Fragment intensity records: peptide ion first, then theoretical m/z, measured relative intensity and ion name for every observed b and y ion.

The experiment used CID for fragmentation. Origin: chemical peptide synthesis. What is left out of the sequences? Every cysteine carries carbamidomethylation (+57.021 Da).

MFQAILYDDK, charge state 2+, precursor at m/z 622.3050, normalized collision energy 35
262.1397 = 12 "y2", 279.1162 = 21 "b2", 327.1607 = 1 "y5²⁺", 377.1667 = 22 "y3", 383.7027 = 1 "y6²⁺", 407.1747 = 28 "b3", 478.2119 = 36 "b4", 483.2505 = 19 "y8²⁺"
540.2300 = 86 "y4", 556.7848 = 12 "y9²⁺", 591.2960 = 54 "b5", 653.3141 = 100 "y5", 704.3800 = 48 "b6", 766.3981 = 49 "y6", 837.4352 = 79 "y7", 867.4433 = 21 "b7"
965.4938 = 89 "y8", 982.4703 = 13 "b8", 1097.4972 = 5 "b9", 1112.5623 = 14 "y9"

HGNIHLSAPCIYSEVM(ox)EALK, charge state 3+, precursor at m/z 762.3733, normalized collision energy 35
260.1969 = 2 "y2", 280.1404 = 6 "b5²⁺", 304.1596 = 1 "y5²⁺", 309.1306 = 2 "b3", 331.2340 = 2 "y3", 336.6824 = 6 "b6²⁺", 380.1985 = 5 "b7²⁺", 415.7170 = 15 "b8²⁺"
418.2151 = 2 "y7²⁺", 422.2146 = 8 "b4", 460.2766 = 6 "y4", 464.2434 = 7 "b9²⁺", 543.2628 = 9 "y9²⁺", 544.2587 = 35 "b10²⁺", 559.2736 = 14 "b5", 599.8048 = 7 "y10²⁺"
600.8008 = 50 "b11²⁺", 607.3120 = 17 "y5", 672.3576 = 17 "b6", 682.3324 = 38 "b12²⁺", 706.3804 = 20 "y6", 728.3466 = 100 "y12²⁺", 790.3698 = 13 "b14²⁺", 807.3811 = 5 "y14²⁺"
830.4268 = 49 "b8", 835.4230 = 20 "y7", 913.4216 = 15 "b16²⁺", 922.4550 = 46 "y8", 927.4796 = 5 "b9", 932.4526 = 4 "y16²⁺", 977.9429 = 3 "b17²⁺", 988.9946 = 4 "y17²⁺"
1070.0035 = 18 "b19²⁺", 1074.5269 = 8 "y19²⁺", 1085.5183 = 60 "y9", 1087.5101 = 15 "b10", 1198.6024 = 12 "y10", 1200.5942 = 8 "b11", 1358.6331 = 4 "y11", 1363.6576 = 1 "b12"
1450.6896 = 1 "b13", 1455.6858 = 12 "y12", 1526.7229 = 1 "y13", 1613.7550 = 4 "y14", 1678.8007 = 1 "b15", 1726.8390 = 1 "y15"

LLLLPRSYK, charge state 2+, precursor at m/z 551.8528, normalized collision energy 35
227.1754 = 36 "b2", 277.1583 = 1 "y4²⁺", 310.1761 = 1 "y2", 325.6847 = 5 "y5²⁺", 340.2595 = 39 "b3", 353.7523 = 1 "b6²⁺", 382.2267 = 5 "y6²⁺", 397.2082 = 2 "y3"
397.2683 = 2 "b7²⁺", 438.7687 = 54 "y7²⁺", 453.3435 = 6 "b4", 478.8000 = 3 "b8²⁺", 495.3108 = 17 "y8²⁺", 650.3621 = 100 "y5", 706.4974 = 3 "b6", 763.4461 = 45 "y6"
793.5294 = 2 "b7", 876.5302 = 74 "y7", 956.5928 = 10 "b8", 989.6143 = 2 "y8"

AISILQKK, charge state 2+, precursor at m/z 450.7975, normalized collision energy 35
147.1128 = 10 "y1", 185.1284 = 21 "b2", 272.1605 = 8 "b3", 275.2078 = 7 "y2", 315.2209 = 3 "y5²⁺", 358.7369 = 63 "y6²⁺", 377.7447 = 5 "b7²⁺", 385.2445 = 8 "b4"
403.2664 = 8 "y3", 415.2789 = 12 "y7²⁺", 498.3286 = 5 "b5", 516.3504 = 22 "y4", 626.3872 = 5 "b6", 629.4344 = 10 "y5", 716.4665 = 100 "y6", 754.4822 = 7 "b7"
829.5505 = 1 "y7"

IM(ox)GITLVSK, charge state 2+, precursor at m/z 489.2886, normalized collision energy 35
147.1128 = 1 "y1", 234.1448 = 6 "y2", 261.1267 = 11 "b2", 274.1761 = 1 "y5²⁺", 318.1482 = 4 "b3", 333.2133 = 3 "y3", 431.2323 = 5 "b4", 432.7466 = 13 "y8²⁺"
446.2973 = 3 "y4", 532.2800 = 1 "b5", 547.3450 = 14 "y5", 645.3640 = 2 "b6", 660.4291 = 4 "y6", 717.4505 = 100 "y7", 744.4324 = 3 "b7", 831.4645 = 1 "b8"
864.4859 = 12 "y8"

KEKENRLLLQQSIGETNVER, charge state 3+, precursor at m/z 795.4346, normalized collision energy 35
258.1448 = 1 "b2", 259.1401 = 2 "y4²⁺", 304.1616 = 3 "y2", 374.1852 = 1 "y6²⁺", 386.2398 = 7 "b3", 402.6960 = 7 "y7²⁺", 403.2299 = 7 "y3", 449.7589 = 3 "b7²⁺"
459.2380 = 5 "y8²⁺", 502.7540 = 3 "y9²⁺", 506.3009 = 11 "b8²⁺", 515.2824 = 8 "b4", 517.2729 = 12 "y4", 562.8430 = 19 "b9²⁺", 566.7833 = 8 "y10²⁺", 618.3206 = 41 "y5"
626.8723 = 45 "b10²⁺", 630.8126 = 4 "y11²⁺", 687.3546 = 9 "y12²⁺", 690.9016 = 62 "b11²⁺", 734.4175 = 56 "b12²⁺", 743.8966 = 13 "y13²⁺", 747.3632 = 46 "y6", 800.4387 = 1 "y14²⁺"
804.3846 = 100 "y7", 819.4703 = 12 "b14²⁺", 878.4892 = 6 "y15²⁺", 883.9916 = 25 "b15²⁺", 898.5105 = 7 "b7", 917.4687 = 34 "y8", 934.5154 = 12 "b16²⁺", 935.5107 = 36 "y16²⁺"
991.5369 = 24 "b17²⁺", 1000.0320 = 14 "y17²⁺", 1004.5007 = 48 "y9", 1011.5945 = 7 "b8", 1041.0712 = 3 "b18²⁺", 1064.0795 = 42 "y18²⁺", 1124.6786 = 11 "b9", 1128.6007 = 60 "y19²⁺"
1132.5593 = 11 "y10", 1252.7372 = 7 "b10", 1260.6179 = 8 "y11", 1373.7019 = 3 "y12", 1380.7958 = 1 "b11", 1467.8278 = 1 "b12", 1599.8701 = 1 "y14", 1999.0566 = 1 "y17"

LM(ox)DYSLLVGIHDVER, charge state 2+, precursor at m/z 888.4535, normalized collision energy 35
261.1267 = 1 "b2", 304.1616 = 2 "y2", 376.1537 = 4 "b3", 403.2299 = 6 "y3", 413.2143 = 1 "y7²⁺", 518.2569 = 10 "y4", 519.2905 = 2 "y9²⁺", 539.2170 = 3 "b4"
619.3486 = 3 "y11²⁺", 626.2490 = 3 "b5", 655.3158 = 38 "y5", 687.3421 = 1 "b12²⁺", 700.8802 = 12 "y12²⁺", 736.8763 = 1 "b13²⁺", 739.3331 = 7 "b6", 758.3937 = 11 "y13²⁺"
768.3999 = 11 "y6", 801.3976 = 1 "b14²⁺", 825.4213 = 100 "y7", 831.9114 = 5 "y14²⁺", 852.4172 = 11 "b7", 924.4897 = 43 "y8", 951.4856 = 11 "b8", 1008.5070 = 3 "b9"
1037.5739 = 30 "y9", 1121.5911 = 4 "b10", 1150.6578 = 13 "y10", 1237.6899 = 14 "y11", 1258.6500 = 7 "b11", 1373.6770 = 5 "b12", 1400.7533 = 4 "y12", 1472.7454 = 2 "b13"
1515.7802 = 5 "y13", 1601.7880 = 3 "b14", 1662.8156 = 1 "y14"

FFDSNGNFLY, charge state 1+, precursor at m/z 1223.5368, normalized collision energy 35
410.1711 = 2 "b3", 442.2336 = 1 "y3", 497.2031 = 1 "b4", 556.2766 = 1 "y4", 611.2460 = 6 "b5", 613.2980 = 2 "y5", 668.2675 = 5 "b6", 727.3409 = 5 "y6"
782.3104 = 17 "b7", 814.3730 = 8 "y7", 929.3788 = 67 "b8", 929.4000 = 67 "y8", 1042.4629 = 100 "b9", 1076.4684 = 1 "y9"

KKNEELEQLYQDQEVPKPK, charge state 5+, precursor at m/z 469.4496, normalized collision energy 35
147.1128 = 1 "y1", 157.1093 = 1 "y4³⁺", 186.1237 = 1 "b3²⁺", 235.1603 = 1 "y4²⁺", 244.1656 = 10 "y2", 248.1413 = 1 "b6³⁺", 250.6450 = 1 "b4²⁺", 257.1972 = 1 "b2"
275.8325 = 1 "y7³⁺", 284.6945 = 1 "y5²⁺", 291.1555 = 1 "b7³⁺", 314.1748 = 1 "y8³⁺", 315.1663 = 1 "b5²⁺", 333.8417 = 2 "b8³⁺", 349.2158 = 1 "y6²⁺", 356.8610 = 9 "y9³⁺"
371.5364 = 6 "b9³⁺", 371.7083 = 6 "b6²⁺", 411.2154 = 18 "y10³⁺", 413.2451 = 2 "y7²⁺", 425.8908 = 23 "b10³⁺", 436.2296 = 1 "b7²⁺", 448.9101 = 4 "y11³⁺", 491.5963 = 5 "y12³⁺"
500.2589 = 32 "b8²⁺", 500.2827 = 32 "b4", 534.6105 = 98 "y13³⁺", 534.7878 = 98 "y9²⁺", 556.8010 = 100 "b9²⁺", 568.3817 = 2 "y5", 572.3052 = 1 "y14³⁺", 592.6198 = 2 "b14³⁺"
615.3194 = 1 "y15³⁺", 616.3195 = 21 "y10²⁺", 625.6425 = 1 "b15³⁺", 629.3253 = 1 "b5", 638.3326 = 7 "b10²⁺", 657.9935 = 1 "b16³⁺", 658.3336 = 1 "y16³⁺", 672.8615 = 3 "y11²⁺"
696.3479 = 1 "y17³⁺", 697.4243 = 2 "y6", 702.3619 = 1 "b11²⁺", 736.8908 = 1 "y12²⁺", 742.4094 = 1 "b6", 759.8754 = 1 "b12²⁺", 801.4121 = 1 "y13²⁺", 823.9047 = 1 "b13²⁺"
825.4828 = 1 "y7", 871.4520 = 1 "b7", 888.4260 = 1 "b14²⁺", 940.5098 = 1 "y8", 999.5106 = 1 "b8"

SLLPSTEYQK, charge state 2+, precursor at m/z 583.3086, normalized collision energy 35
201.1234 = 14 "b2", 275.1714 = 1 "y2", 314.2074 = 22 "b3", 334.6661 = 1 "y5²⁺", 378.1821 = 1 "y6²⁺", 411.2602 = 1 "b4", 426.7085 = 28 "y7²⁺", 438.2347 = 1 "y3"
483.2505 = 43 "y8²⁺", 498.2922 = 1 "b5", 567.2773 = 1 "y4", 599.3399 = 1 "b6", 668.3250 = 2 "y5", 728.3825 = 1 "b7", 755.3570 = 2 "y6", 852.4098 = 100 "y7"
891.4458 = 1 "b8", 965.4938 = 10 "y8", 1019.5044 = 2 "b9", 1078.5779 = 1 "y9"

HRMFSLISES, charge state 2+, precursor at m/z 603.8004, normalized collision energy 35
235.0925 = 3 "y2", 294.1673 = 4 "b2", 322.1245 = 9 "y3", 330.1577 = 2 "b5²⁺", 386.6998 = 11 "b6²⁺", 425.2078 = 3 "b3", 435.2086 = 5 "y4", 443.2418 = 28 "b7²⁺"
486.7578 = 35 "b8²⁺", 548.2926 = 4 "y5", 551.2791 = 100 "b9²⁺", 572.2762 = 23 "b4", 635.3246 = 2 "y6", 659.3082 = 4 "b5", 772.3923 = 28 "b6", 782.3931 = 1 "y7"
885.4764 = 72 "b7", 913.4335 = 2 "y8", 972.5084 = 10 "b8", 1069.5347 = 2 "y9", 1101.5510 = 1 "b9"

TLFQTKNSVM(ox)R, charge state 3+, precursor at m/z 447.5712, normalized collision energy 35
175.1190 = 1 "y1", 211.1150 = 1 "y3²⁺", 215.1390 = 13 "b2", 254.6310 = 1 "y4²⁺", 311.6525 = 1 "y5²⁺", 322.1544 = 1 "y2", 360.2080 = 2 "b6²⁺", 362.2074 = 1 "b3"
375.7000 = 1 "y6²⁺", 417.2294 = 1 "b7²⁺", 421.2228 = 1 "y3", 426.2238 = 4 "y7²⁺", 460.7455 = 1 "b8²⁺", 490.2531 = 5 "y8²⁺", 490.2660 = 5 "b4", 508.2548 = 1 "y4"
510.2797 = 1 "b9²⁺", 563.7873 = 100 "y9²⁺", 583.7974 = 1 "b10²⁺", 591.3137 = 1 "b5", 620.3293 = 2 "y10²⁺", 622.2977 = 3 "y5", 719.4086 = 1 "b6", 750.3927 = 1 "y6"
833.4516 = 1 "b7", 851.4404 = 1 "y7", 920.4836 = 1 "b8"

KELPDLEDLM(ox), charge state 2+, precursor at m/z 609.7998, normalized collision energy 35
258.1448 = 5 "b2", 279.1373 = 10 "y2", 292.1579 = 1 "b5²⁺", 371.2289 = 57 "b3", 394.1642 = 17 "y3", 413.2213 = 1 "b7²⁺", 468.2816 = 3 "b4", 470.7347 = 3 "b8²⁺"
523.2068 = 22 "y4", 527.2768 = 5 "b9²⁺", 583.3086 = 10 "b5", 636.2909 = 9 "y5", 696.3926 = 42 "b6", 751.3179 = 4 "y6", 825.4352 = 48 "b7", 848.3706 = 100 "y7"
940.4622 = 18 "b8", 961.4547 = 7 "y8", 1053.5463 = 59 "b9", 1090.4973 = 2 "y9"

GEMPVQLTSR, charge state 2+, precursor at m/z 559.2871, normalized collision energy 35
175.1190 = 1 "y1", 187.0713 = 6 "b2", 262.1510 = 5 "y2", 302.6743 = 1 "y5²⁺", 318.1118 = 12 "b3", 352.2085 = 1 "y6²⁺", 363.1987 = 11 "y3", 400.7349 = 54 "y7²⁺"
415.1646 = 2 "b4", 466.2551 = 76 "y8²⁺", 476.2827 = 9 "y4", 514.2330 = 5 "b5", 530.7764 = 1 "y9²⁺", 604.3413 = 9 "y5", 642.2916 = 5 "b6", 703.4097 = 4 "y6"
755.3756 = 10 "b7", 800.4625 = 100 "y7", 856.4233 = 7 "b8", 931.5030 = 10 "y8", 943.4553 = 1 "b9"